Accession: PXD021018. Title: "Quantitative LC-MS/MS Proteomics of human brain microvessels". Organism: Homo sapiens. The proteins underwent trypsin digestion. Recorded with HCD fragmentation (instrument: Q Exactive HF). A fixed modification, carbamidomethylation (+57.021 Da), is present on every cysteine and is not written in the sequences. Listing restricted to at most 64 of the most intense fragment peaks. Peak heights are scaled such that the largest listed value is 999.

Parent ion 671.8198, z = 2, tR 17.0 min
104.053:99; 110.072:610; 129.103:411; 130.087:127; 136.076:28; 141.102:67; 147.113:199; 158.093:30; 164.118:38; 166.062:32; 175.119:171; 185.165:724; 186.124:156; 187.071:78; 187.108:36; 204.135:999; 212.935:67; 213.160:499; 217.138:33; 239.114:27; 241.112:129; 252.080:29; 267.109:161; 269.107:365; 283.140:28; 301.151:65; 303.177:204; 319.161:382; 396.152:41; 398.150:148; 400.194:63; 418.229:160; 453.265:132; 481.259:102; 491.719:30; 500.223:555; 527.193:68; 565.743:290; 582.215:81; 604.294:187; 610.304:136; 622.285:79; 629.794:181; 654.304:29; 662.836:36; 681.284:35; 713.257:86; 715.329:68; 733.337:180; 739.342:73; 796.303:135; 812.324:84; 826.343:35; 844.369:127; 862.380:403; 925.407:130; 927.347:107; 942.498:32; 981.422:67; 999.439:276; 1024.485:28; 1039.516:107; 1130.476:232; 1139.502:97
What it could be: {"VIMHEEGEVDGK": "99%"}
PTMs: none; Molecular formula: C56H91N15O21S; Monoisotopic mass: 1341.6235 Da; Intensity explained: 83%; Cleavages seen: 10 of 11; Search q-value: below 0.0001; Taxon: Homo sapiens; Peptide ends: one end was not made by the enzyme; Residues whose order the peaks leave open: G7-E8
Peaks accounted for: y2 at 204.135 | a2 at 185.165 | immonium H at 110.072 | y9++ at 500.223 | b2 at 213.160 | y1-H2O at 129.103 | y8 at 862.380 | y3 at 319.161 | MH internal at 269.107 | y10++ at 565.743 | y9 at 999.439 | y10 at 1130.476 | y1 at 147.113 | y6 at 604.294 | y7 at 733.337 | HE internal at 267.109 | y4 at 418.229 | y2-H2O at 186.124 | MHE internal at 398.150 | b5 at 610.304 | a4 at 453.265 | b8 at 925.407 | MH-CO internal at 241.112 | y1-NH3 at 130.087 | y8-H2O at 844.369 | b4 at 481.259 | immonium M at 104.053 | b10 at 1139.502 | y11++ at 622.285 | EG internal at 187.071 | b6 at 739.342 | y7-H2O at 715.329 | MHEE internal at 527.193 | y9-H2O at 981.422 | y3-H2O at 301.151 | HEE internal at 396.152 | y2-NH3 at 187.108 | b9 at 1024.485 | HE-CO internal at 239.114